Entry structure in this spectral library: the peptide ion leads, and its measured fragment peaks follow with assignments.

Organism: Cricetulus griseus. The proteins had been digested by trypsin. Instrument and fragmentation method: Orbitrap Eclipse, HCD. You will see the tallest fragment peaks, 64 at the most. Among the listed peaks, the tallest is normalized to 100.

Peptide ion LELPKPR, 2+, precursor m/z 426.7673
101.071 12
102.055 40 imm(E)
104.053 20
110.071 45
120.080 100
129.102 53
130.086 24
136.075 58
143.117 97
147.112 28
157.096 9
158.092 11 y1-NH3
167.081 10
171.113 21
173.128 10
175.120 52 y1
187.143 15
201.123 10
207.113 13
215.138 43 a2
243.133 80 b2
249.162 25 y4 2+
251.150 10
259.076 9
272.170 10 y2
288.203 17
294.181 10
296.128 10
305.704 29 y5 2+
317.194 15
322.185 9
327.203 19
336.202 15
341.715 9
370.214 14
380.207 24
397.255 9
402.246 12
420.880 27
421.217 21
423.234 15
446.234 28
461.740 39
495.220 9
497.318 88 y4
501.314 20
510.340 11
518.284 12
547.295 9
573.283 11
574.284 15
577.279 11
578.289 9
581.374 11 b5
601.358 9
610.416 34
617.358 11
619.335 15
642.354 8
650.347 10
682.428 45
706.371 22
723.425 10
739.452 11 y6
Certainty: 95%

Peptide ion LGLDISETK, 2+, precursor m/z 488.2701
102.056 7 imm(E)
110.071 21
120.080 62
129.102 46 y1-H2O
130.086 15 y1-NH3
136.075 63
143.118 19 a2
147.112 41 y1
159.077 8
159.092 8
171.112 36 b2
175.119 18
183.112 8
187.144 19
201.123 52
203.120 14
215.139 23
229.118 28
233.164 21
243.133 7
246.181 21
248.160 23 y2
249.159 80
260.196 19
261.158 13
272.172 21
277.154 25
286.140 8 internal-GLD
326.169 26
358.682 61
361.208 10
364.669 13
371.233 7
389.245 7
392.194 9
399.223 10 b4
414.217 10
432.204 11
437.203 15
464.235 23 y4
479.266 8 p-H2O 2+
491.262 11
532.283 9
554.282 8
571.347 62
577.317 29 y5
618.284 15
619.292 27
674.348 7
675.343 9
682.372 40
692.342 56 y6
693.356 13
700.383 42
716.353 60
717.343 8
728.349 6
746.345 10
760.401 9
761.405 9
805.424 30 y7
844.439 7 y8-H2O
861.429 9
862.449 100 y8
Certainty: 99%

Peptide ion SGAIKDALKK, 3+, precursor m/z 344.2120
110.070 67
117.066 22 a2
120.080 15
127.104 10
129.102 100 y1-H2O
130.086 36 y1-NH3
130.517 9
136.075 26
141.064 12
143.118 12
145.060 24 b2
147.112 40 y1
171.076 10
174.993 17
175.119 19
209.103 30
217.082 12
250.999 13
305.142 11
332.162 12
338.186 10
351.729 15 y6 2+
362.708 23
408.272 26 y7 2+
431.238 22
443.786 18 y8 2+
449.239 11
458.308 17
466.755 21
472.299 43 y9 2+
514.813 12
555.129 10
574.357 19 y5
587.345 11
669.394 13
702.448 24 y6
724.408 40
816.514 10
Certainty: 99%

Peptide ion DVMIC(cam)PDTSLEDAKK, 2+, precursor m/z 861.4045
187.107 28 a2
215.102 50 b2
217.135 12 internal-MI-CO
245.131 5 internal-MI
274.121 10 internal-IC(cam)
275.206 3 y2
301.121 15
303.119 3
312.700 3
346.142 77 b3
346.244 4 y3
348.138 7
375.132 3
405.163 7 internal-MIC(cam)
431.229 5 a4
459.225 21 b4
461.271 4 y4
506.170 3
552.787 6
590.309 5 y5
619.254 4 b5
623.802 5
624.291 4
632.299 11 y11 2+
632.797 34
644.296 3
689.342 6
753.727 4
754.064 3
754.861 11
758.315 4
759.315 4
790.426 4 y7
829.454 10
829.770 8
830.104 5
853.393 3
863.426 4
891.472 7 y8
892.474 8 y8 isotope
918.342 3
919.350 3
957.456 4
958.454 5
989.017 4
989.505 4
1006.505 4 y9
1007.500 5 y9 isotope
1081.559 4
1086.547 5
1103.554 68 y10
1104.239 3
1104.557 100
1104.878 3
1117.517 3
1245.571 3 y11-H2O
1246.578 9
1247.562 8
1263.584 33 y11
1264.586 76
1376.664 6 y12
1377.672 20
1378.650 12
1508.703 5
Certainty: 99%